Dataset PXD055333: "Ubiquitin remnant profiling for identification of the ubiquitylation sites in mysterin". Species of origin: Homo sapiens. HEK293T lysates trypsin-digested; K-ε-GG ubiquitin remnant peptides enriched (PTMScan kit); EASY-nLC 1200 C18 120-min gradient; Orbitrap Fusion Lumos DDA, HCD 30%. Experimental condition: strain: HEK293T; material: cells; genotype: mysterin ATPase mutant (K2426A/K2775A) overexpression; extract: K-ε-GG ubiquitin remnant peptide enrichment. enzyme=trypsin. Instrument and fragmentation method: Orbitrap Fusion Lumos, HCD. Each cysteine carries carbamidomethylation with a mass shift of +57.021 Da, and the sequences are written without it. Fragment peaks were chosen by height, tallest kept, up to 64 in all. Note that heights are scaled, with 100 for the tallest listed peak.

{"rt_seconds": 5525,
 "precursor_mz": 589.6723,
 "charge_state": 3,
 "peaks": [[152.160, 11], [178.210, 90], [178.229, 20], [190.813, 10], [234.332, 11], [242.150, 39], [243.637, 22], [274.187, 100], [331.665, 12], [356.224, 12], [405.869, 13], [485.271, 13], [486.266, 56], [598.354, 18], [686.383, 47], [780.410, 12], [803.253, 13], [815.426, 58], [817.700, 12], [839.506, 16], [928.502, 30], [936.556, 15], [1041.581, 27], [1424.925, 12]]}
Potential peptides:
* LQLEK[GG]LLESLPDVR (99%)
PTMs: a diglycine remnant of ubiquitin on K5
Formula: C78H135N21O25
Calculated mass: 1765.9938 Da
Matched intensity: 64%
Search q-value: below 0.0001
Protein: Tyrosine-protein kinase Mer (MERTK, Q12866)
Protein positions: 852-865
Neutral mass: 1765.995 Da
Ions assigned: 274.187 [y2], 486.266 [y4], 243.637 [y4 2+], 686.383 [y6], 815.426 [y7], 928.502 [y8], 1041.581 [y9], 242.150 [b2], 839.506 [b6], 485.271 [internal LEK[GG]], 598.354 [internal LEK[GG]L]